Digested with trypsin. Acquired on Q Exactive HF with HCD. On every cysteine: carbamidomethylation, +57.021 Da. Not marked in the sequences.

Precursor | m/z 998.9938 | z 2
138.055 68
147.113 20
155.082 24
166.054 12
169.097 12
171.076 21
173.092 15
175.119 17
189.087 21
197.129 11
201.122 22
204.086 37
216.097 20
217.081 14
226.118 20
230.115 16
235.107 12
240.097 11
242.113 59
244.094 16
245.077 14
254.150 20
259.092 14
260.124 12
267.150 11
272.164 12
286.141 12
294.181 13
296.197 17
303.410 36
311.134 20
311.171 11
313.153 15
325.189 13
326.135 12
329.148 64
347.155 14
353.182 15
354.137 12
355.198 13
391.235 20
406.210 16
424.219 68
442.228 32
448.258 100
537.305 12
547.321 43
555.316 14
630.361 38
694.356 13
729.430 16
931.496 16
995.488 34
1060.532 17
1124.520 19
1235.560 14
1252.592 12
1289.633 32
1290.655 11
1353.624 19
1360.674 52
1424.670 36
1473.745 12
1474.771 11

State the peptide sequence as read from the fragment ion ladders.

The precursor appears at m/z 998.9938 with charge 2+; its neutral mass is 1995.973 Da.

y series (read from the C-terminus; start 19.018, water plus a proton):
y1 147.113: +128.095 = K
y2 294.181: +147.068 = F
y3 391.235: +97.054 = P
y4 448.258: +57.023 = G
y5 547.321: +99.063 = V
y6 694.356: +147.035 = M(+15.99)
y? 995.488: +301.132 = a gap that this step does not resolve
y? 1124.520: +129.032 = E
y? 1252.592: +128.072 = Q
y? 1353.624: +101.032 = T
y? 1424.670: +71.046 = A
Beyond the last y ion, up to the whole peptide (MH+): 572.31 = a gap that this step does not resolve

In the b series, reading runs from the N-terminus and begins at a proton (1.007):
b2 189.087: +188.080 = a gap that could be G + M, or S + T
b3 260.124: +71.037 = A
b4 347.155: +87.031 = S

b 347.155 plus y 1424.670 differs from the neutral mass plus two protons by 226.16 = a gap consistent with L/I + L/I

What the steps support is <188.080>AS<226.16>ATQE<301.132>M(ox)VGPFK; they leave the rest open.

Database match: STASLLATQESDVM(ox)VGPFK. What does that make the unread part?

188.080 Da is ST, whose residues add up to 188.080.
226.16 Da is LL, whose residues add up to 226.168.
301.132 Da is SDV, whose residues add up to 301.127.
Calculated mass 1995.982 Da; observed 1995.973 Da.

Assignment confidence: high, 99%
Peak labels: 147.113 y1, 171.076 b2-H2O, 189.087 b2, 242.113 b3-H2O, 254.150 VGP internal, 260.124 b3, 294.181 y2, 329.148 b4-H2O, 347.155 b4, 391.235 y3, 442.228 b5-H2O, 448.258 y4, 547.321 y5, 555.316 b6-H2O, 630.361 y6-CH4SO, 694.356 y6, 729.430 y7-CH4SO, 995.488 y9, 1060.532 y10-CH4SO, 1124.520 y10, 1235.560 y11-NH3, 1252.592 y11, 1289.633 y12-CH4SO, 1353.624 y12, 1360.674 y13-CH4SO, 1424.670 y13